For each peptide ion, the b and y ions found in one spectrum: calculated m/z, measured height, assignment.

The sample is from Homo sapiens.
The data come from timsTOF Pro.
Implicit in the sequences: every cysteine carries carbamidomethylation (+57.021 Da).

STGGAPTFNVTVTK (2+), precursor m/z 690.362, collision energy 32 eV
246.108 4 b3
248.160 15 y2
303.130 20 b4
347.229 9 y3
374.167 37 b5
448.277 18 y4
471.220 4 b6
547.345 10 y5
572.267 6 b7
661.388 8 y6
719.336 6 b8
808.456 9 y7
833.379 4 b9
909.504 7 y8
932.447 4 b10
1006.557 100 y9
1033.495 2 b11
1077.594 11 y10
1132.563 5 b12
1134.615 10 y11
1191.637 18 y12
1233.611 1 b13

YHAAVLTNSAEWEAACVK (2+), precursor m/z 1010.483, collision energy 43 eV
301.130 64 b2
372.167 40 b3
406.212 59 y3
443.204 90 b4
477.249 29 y4
542.272 100 b5
548.286 49 y5
655.356 23 b6
677.329 51 y6
756.404 94 b7
957.479 52 b9
1063.488 10 y9
1150.520 52 y10
1264.563 26 y11
1365.610 10 y12
1472.680 50 b13
1478.694 42 y13

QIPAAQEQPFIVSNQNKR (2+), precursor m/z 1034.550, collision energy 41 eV
481.277 100 b5
609.336 78 b6
746.390 19 y6
1223.642 68 b11
1459.765 51 y12

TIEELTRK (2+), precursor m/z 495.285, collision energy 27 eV
303.214 90 y2
473.224 93 b4
517.346 50 y4
646.388 81 y5
775.431 100 y6

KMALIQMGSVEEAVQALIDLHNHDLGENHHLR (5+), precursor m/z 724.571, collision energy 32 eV
331.180 35 b3
338.686 10 y5++
343.207 29 b6++
408.727 100 b7++
425.262 53 y3
431.718 53 y7++
437.238 59 b8++
444.264 54 b4
480.754 44 b9++
488.260 80 y8++
545.773 55 y9++
557.348 86 b5
562.321 39 y4
659.331 54 b12++
671.324 79 y11++
676.364 25 y5
685.407 54 b6
694.849 23 b13++
744.383 59 b14++
796.395 59 y13++
805.406 39 y6
816.447 65 b7
843.931 50 b16++
853.909 60 y14++
862.428 40 y7
873.469 50 b8
910.451 89 y15++
960.501 39 b9
966.993 90 y16++
975.512 41 y8
1002.512 69 y17++
1059.569 32 b10
1066.541 67 y18++
1090.539 26 y9
1116.075 65 y19++
1151.594 31 y20++
1188.612 36 b11
1196.622 9 b22++
1216.115 45 y21++
1227.598 21 y10
1317.654 43 b12
1341.641 71 y11
1388.691 22 b13

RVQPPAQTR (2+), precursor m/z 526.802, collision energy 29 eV
384.235 59 b3
404.225 93 y3
572.315 22 y5
669.368 100 y6
777.437 38 b7
797.426 28 y7
878.484 11 b8
896.495 12 y8

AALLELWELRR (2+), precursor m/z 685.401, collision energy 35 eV
256.166 36 b3
369.250 46 b4
498.292 100 b5
759.426 28 y5
872.510 30 y6
926.498 26 b8
1001.553 42 y7
1039.582 45 b9
1114.637 53 y8
1195.683 70 b10
1227.721 54 y9

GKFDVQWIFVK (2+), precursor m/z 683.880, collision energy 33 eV
246.181 100 y2
393.250 39 y3
448.219 89 b4
506.334 41 y4
675.346 16 b6
692.413 66 y5
820.472 100 y6
919.540 77 y7
974.509 36 b8
1034.567 98 y8
1181.635 71 y9

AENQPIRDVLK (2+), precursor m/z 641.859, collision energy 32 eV
359.265 100 y3
443.188 71 b4
540.241 100 b5
630.393 92 y5
743.477 52 y6
809.426 60 b7
840.530 75 y7
924.453 73 b8
1023.522 98 b9
1082.632 17 y9
1136.606 60 b10